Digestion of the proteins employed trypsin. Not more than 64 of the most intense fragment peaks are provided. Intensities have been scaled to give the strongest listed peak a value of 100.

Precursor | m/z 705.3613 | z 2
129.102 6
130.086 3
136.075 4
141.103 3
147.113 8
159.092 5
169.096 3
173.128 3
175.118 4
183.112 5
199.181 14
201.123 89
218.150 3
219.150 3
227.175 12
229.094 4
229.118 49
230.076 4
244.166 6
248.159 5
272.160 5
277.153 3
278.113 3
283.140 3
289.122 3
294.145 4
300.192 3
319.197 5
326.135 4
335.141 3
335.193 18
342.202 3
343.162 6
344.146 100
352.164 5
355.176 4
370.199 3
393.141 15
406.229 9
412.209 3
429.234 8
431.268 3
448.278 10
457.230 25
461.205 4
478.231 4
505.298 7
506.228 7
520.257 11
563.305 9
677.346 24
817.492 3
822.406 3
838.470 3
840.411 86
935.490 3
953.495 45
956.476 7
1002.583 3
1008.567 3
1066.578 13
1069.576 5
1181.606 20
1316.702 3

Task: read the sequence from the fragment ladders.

Precursor at m/z 705.3613 and 2+, hence neutral mass 1408.708 Da.

y series, read from the C-terminus, starting from water plus a proton (19.018):
y1 147.113: +128.095 = K
y2 248.159: +101.046 = T
y3 335.193: +87.034 = S
y4 448.278: +113.085 = L/I
y5 563.305: +115.027 = D
y6 677.346: +114.041 = N
y7 840.411: +163.065 = Y
y8 953.495: +113.084 = L/I
y9 1066.578: +113.083 = L/I
y10 1181.606: +115.028 = D
Subtracting the last y ion from MH+: 228.11 = a gap that could be D + L/I, or E + V, or M + P

Series: b; read from: N-terminus; start: a proton (1.007):
b2 229.118: +228.111 = a gap that could be D + L/I, or E + V, or M + P
b3 344.146: +115.028 = D
b4 457.230: +113.084 = L/I

So far the sequence reads {228.111}DLLYNDLSTK, with masses in place of the unread parts. Each L may be isoleucine.

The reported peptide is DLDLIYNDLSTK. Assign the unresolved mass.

DL accounts for the 228.111 gap (calc. 228.111).
Calculated mass 1408.709 Da; observed 1408.708 Da.

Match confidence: confident
What each peak is:
m/z 129.10: y(1)-H2O
m/z 130.09: y(1)-NH3
m/z 136.08: imm Y
m/z 147.11: y(1)
m/z 199.18: internal-LI-CO
m/z 201.12: a(2)
m/z 227.18: internal-LI
m/z 229.12: b(2)
m/z 230.08: internal-ND
m/z 248.16: y(2)
m/z 277.15: internal-IY
m/z 278.11: internal-YN
m/z 326.14: b(3)-H2O
m/z 335.19: y(3)
m/z 342.20: internal-LDL
m/z 343.16: internal-NDL
m/z 344.15: b(3)
m/z 393.14: internal-YND
m/z 429.23: a(4)
m/z 448.28: y(4)
m/z 457.23: b(4)
m/z 506.23: internal-IYND
m/z 563.31: y(5)
m/z 677.35: y(6)
m/z 822.41: y(7)-H2O
m/z 840.41: y(7)
m/z 935.49: y(8)-H2O
m/z 953.50: y(8)
m/z 1066.58: y(9)
m/z 1181.61: y(10)